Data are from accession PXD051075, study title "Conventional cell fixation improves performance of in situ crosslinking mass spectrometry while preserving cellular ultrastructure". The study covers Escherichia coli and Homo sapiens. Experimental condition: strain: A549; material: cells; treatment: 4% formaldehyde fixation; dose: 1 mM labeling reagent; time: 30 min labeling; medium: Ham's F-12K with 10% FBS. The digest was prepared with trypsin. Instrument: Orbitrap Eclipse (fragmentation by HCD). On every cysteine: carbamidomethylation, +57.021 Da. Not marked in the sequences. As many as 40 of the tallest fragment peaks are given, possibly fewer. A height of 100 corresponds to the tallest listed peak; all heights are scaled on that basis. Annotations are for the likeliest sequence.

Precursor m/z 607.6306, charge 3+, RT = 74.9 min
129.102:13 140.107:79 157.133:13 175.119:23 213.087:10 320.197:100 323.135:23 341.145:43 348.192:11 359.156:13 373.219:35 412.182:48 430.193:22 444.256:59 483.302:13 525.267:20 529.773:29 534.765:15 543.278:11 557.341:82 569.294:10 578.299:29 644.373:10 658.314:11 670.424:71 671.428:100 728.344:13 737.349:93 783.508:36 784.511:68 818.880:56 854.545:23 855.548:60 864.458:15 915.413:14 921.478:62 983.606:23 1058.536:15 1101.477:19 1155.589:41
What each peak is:
mz,ion
157.133,a1
175.119,y1
320.197,a2
348.192,b2
529.773,y10^2+
569.294,y11-H2O^2+
578.299,y11^2+
644.373,y6
658.314,y12^2+
728.344,y14-H2O^2+
737.349,y14^2+
818.880,y15^2+
864.458,y8
921.478,y9
1058.536,y10
1155.589,y11
ID: K[+56.0262]YGTCPHGGYGLGLER, strong or [+56.0262]-KYGTCPHGGYGLGLER, very weak
Localization is not certain.
Error: +1.3 ppm
Share of listed intensity explained: 37%
Backbone bonds with an ion: 9 of 15
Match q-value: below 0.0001
Protein match: Asparagine--tRNA ligase, cytoplasmic (NARS1, O43776)
Protein's organism: Homo sapiens